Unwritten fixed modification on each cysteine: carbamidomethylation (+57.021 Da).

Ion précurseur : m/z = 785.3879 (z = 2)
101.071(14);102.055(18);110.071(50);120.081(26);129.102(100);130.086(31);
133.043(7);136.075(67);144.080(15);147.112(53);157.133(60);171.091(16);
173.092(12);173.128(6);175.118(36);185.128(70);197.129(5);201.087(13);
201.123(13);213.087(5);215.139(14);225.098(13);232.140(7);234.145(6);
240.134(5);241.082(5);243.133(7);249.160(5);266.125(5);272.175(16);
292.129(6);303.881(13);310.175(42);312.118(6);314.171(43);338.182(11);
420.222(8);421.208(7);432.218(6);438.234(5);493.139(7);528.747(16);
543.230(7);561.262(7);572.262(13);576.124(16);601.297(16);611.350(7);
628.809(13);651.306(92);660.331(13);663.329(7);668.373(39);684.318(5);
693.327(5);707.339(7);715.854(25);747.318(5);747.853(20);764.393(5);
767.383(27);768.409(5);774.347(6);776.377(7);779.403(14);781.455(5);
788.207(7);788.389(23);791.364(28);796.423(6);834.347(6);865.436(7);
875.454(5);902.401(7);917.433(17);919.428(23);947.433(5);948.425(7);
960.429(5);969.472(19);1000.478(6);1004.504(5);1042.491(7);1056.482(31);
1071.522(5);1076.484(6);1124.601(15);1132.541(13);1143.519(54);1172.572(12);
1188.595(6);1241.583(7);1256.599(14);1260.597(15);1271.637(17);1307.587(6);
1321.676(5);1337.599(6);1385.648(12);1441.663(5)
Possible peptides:
* ALEISHQW(kyn)YQYK: 90%
Precursor mass error: -0.7 ppm
Share of listed intensity explained: 58%
Bond coverage: 10 of 11
Source protein: Dystrophin (DMD, P11532)
Position in protein: 1872-1883
Peak labels: 147.11 is y1 | 310.18 is y2 | 438.23 is y3 | 601.30 is y4 | 791.36 is y5 | 919.43 is y6 | 1056.48 is y7 | 528.75 is y7 2+ | 1143.52 is y8 | 572.26 is y8 2+ | 1256.60 is y9 | 628.81 is y9 2+ | 1385.65 is y10 | 693.33 is y10 2+ | 185.13 is b2 | 314.17 is b3 | 779.40 is b7 | 969.47 is b8 | 1132.54 is b9 | 1260.60 is b10 | 129.10 is y1-H2O | 130.09 is y1-NH3 | 420.22 is y3-H2O | 421.21 is y3-NH3 | 774.35 is y5-NH3 | 902.40 is y6-NH3 | 684.32 is y10-H2O 2+ | 157.13 is a2 | 776.38 is p-H2O 2+ | 173.13 is internal-IS-CO | 201.12 is internal-IS | 215.14 is internal-LE-CO | 225.10 is internal-SH | 243.13 is internal-LE | 266.13 is internal-HQ | 292.13 is internal-YQ | 338.18 is internal-ISH | 543.23 is internal-SHQW(kyn) | 101.07 is immonium Q | 102.06 is immonium E | 110.07 is immonium H | 136.08 is immonium Y

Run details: The sample analysed here came from Homo sapiens. Experimental condition: material: right atrium biopsy; clinical group: mitral valve regurgitation; fraction: 4. The proteins had been digested by trypsin. Tandem mass spectra were obtained on Q Exactive by means of HCD fragmentation.